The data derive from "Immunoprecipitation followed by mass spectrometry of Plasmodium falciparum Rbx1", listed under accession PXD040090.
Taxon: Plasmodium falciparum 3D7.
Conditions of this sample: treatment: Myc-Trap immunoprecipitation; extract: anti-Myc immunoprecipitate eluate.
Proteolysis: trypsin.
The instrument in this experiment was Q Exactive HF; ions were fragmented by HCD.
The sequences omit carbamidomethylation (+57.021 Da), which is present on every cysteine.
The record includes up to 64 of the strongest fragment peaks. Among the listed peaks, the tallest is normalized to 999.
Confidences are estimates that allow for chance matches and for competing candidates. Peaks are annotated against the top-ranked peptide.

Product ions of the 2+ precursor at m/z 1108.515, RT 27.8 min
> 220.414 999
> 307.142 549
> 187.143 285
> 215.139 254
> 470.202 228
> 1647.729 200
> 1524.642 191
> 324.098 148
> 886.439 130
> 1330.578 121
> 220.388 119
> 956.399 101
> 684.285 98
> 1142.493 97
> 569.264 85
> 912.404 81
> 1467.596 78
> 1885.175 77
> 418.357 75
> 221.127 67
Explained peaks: {"187.143": "a2", "215.139": "b2", "307.142": "y2", "324.098": "internal YC", "470.202": "y3", "569.264": "y4", "684.285": "y5", "886.439": "b8", "912.404": "y7", "1142.493": "y9", "1330.578": "y11", "1524.642": "y13", "1647.729": "b15"}
Proposed peptide: TLYSNIGHSTTELDDVYCK (confidence 90%)
Modifications: only the fixed ones | Chemical formula: C95H146N24O35S | Monoisotopic mass: 2215.0103 Da | Bonds covered: 9 of 18 | Species: Plasmodium falciparum | Specificity: one end was not made by the enzyme | Order not shown by the fragments: T1-L2, Y3-I6, G7-H8, S9-T10, T11-E12, L13-D14, C18-K19